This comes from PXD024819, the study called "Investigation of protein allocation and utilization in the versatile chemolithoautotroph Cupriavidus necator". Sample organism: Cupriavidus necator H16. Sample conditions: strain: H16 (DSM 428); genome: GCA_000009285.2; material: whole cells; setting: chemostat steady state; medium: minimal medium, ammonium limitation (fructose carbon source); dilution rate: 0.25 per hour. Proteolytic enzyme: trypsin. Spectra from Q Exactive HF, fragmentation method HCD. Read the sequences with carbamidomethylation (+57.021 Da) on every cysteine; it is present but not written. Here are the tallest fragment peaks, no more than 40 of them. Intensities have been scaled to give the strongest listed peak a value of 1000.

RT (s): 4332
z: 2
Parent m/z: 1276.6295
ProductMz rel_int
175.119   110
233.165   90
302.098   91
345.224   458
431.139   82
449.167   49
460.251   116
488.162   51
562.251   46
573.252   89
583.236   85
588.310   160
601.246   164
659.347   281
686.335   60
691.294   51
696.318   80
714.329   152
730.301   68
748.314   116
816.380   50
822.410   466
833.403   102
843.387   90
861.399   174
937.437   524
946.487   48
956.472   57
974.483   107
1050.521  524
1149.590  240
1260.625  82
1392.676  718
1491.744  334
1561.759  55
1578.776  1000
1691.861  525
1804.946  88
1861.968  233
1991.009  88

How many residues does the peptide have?
23 residues in total.

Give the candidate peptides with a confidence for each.
FLN[Deamidated]GEEGLLSVDQVIDYAQDGLR
Chance of being right: 90%

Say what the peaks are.
175.119 [y1]; 233.165 [a2]; 302.098 [internal N[Deamidated]GE]; 345.224 [y3]; 431.139 [internal N[Deamidated]GEE]; 460.251 [y4]; 562.251 [b5]; 588.310 [y5]; 659.347 [y6]; 691.294 [b6]; 730.301 [b7-18]; 748.314 [b7]; 822.410 [y7]; 833.403 [a8]; 843.387 [b8-18]; 861.399 [b8]; 937.437 [y8]; 946.487 [a9]; 956.472 [b9-18]; 974.483 [b9]; 1050.521 [y9]; 1149.590 [y10]; 1260.625 [y11-17]; 1392.676 [y12]; 1491.744 [y13]; 1561.759 [y14-17]; 1578.776 [y14]; 1691.861 [y15]; 1804.946 [y16]; 1861.968 [y17]; 1991.009 [y18]

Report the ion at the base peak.
The signal at m/z 1578.776 corresponds to y14, namely the last 14 residues (SVDQVIDYAQDGLR), charge 1+.

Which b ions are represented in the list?
b5, b6, b7, b8 and b9.

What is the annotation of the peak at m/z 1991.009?
The annotation at m/z 1991.009 is y18, which stands for the last 18 residues (EGLLSVDQVIDYAQDGLR), charge 1+.

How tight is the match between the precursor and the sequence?
Against the calculated m/z of 1276.6294, the error is +0.1 ppm.